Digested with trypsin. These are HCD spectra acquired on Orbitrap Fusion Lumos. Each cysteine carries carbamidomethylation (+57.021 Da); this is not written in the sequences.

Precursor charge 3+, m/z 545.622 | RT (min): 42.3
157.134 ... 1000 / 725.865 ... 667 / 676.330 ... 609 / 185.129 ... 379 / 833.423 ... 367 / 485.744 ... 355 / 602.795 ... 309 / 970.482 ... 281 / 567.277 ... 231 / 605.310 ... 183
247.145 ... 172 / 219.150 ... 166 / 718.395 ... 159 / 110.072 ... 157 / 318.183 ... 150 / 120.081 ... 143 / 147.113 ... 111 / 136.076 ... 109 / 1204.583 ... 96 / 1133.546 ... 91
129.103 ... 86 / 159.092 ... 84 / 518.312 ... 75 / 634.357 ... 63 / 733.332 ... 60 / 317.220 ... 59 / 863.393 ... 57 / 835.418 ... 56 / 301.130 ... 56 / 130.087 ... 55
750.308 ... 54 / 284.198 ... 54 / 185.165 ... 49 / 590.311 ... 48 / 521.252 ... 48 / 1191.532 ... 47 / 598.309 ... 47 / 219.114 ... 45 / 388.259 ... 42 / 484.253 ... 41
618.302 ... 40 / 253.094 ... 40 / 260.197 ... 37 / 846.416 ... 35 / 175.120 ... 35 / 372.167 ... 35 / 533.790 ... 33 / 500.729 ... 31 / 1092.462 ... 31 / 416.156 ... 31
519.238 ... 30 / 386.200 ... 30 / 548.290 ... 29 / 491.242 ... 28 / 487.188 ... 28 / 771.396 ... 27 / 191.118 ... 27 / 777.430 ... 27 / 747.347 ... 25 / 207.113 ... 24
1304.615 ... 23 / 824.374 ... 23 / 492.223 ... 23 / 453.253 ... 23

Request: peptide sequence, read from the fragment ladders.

The precursor is at m/z 545.622, its charge is 3+, and its neutral mass is 1633.844 Da.

y series, read from the C-terminus, starting from water plus a proton (19.018):
y1 147.113: +128.095 = K
y2 260.197: +113.084 = L/I
y3 317.220: +57.023 = G
y4 388.259: +71.039 = A
y5 548.290: +160.031 = C(+57.02)
y6 605.310: +57.020 = G
y7 718.395: +113.085 = L/I
y8 833.423: +115.028 = D
y9 970.482: +137.059 = H
y10 1133.546: +163.064 = Y
y11 1204.583: +71.037 = A
End of the y ladder to MH+: 430.27 = a gap that this step does not resolve

Series: b; read from: N-terminus; start: a proton (1.007):
b2 185.129: +184.122 = a gap that fits A + L/I (order open)
b3 284.198: +99.069 = V

b 284.198 plus y 1204.583 differs from the neutral mass plus two protons by 147.08 = F

These singly charged ions give only part of the sequence: [184.122]VFAYHDLGCAGLK. Mass does not tell L from I, so L stands for either.

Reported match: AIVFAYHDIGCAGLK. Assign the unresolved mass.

AI accounts for the 184.122 gap (calc. 184.121).
Total: 1633.829 Da calculated, 1633.844 Da from the precursor.

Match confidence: strong
Ions assigned:
147.113	y1
260.197	y2
317.220	y3
388.259	y4
548.290	y5
605.310	y6
718.395	y7
833.423	y8
970.482	y9
485.744	y9++
1133.546	y10
567.277	y10++
1204.583	y11
602.795	y11++
676.330	y12++
725.865	y13++
185.129	b2
284.198	b3
129.103	y1-H2O
130.087	y1-NH3
157.134	a2
191.118	int. FA-CO
219.114	int. FA
219.150	int. VF-CO
247.145	int. VF
253.094	int. HD
301.130	int. YH
318.183	int. VFA
372.167	int. AYH
416.156	int. YHD
519.238	int. FAYH
110.072	immonium H
120.081	immonium F
136.076	immonium Y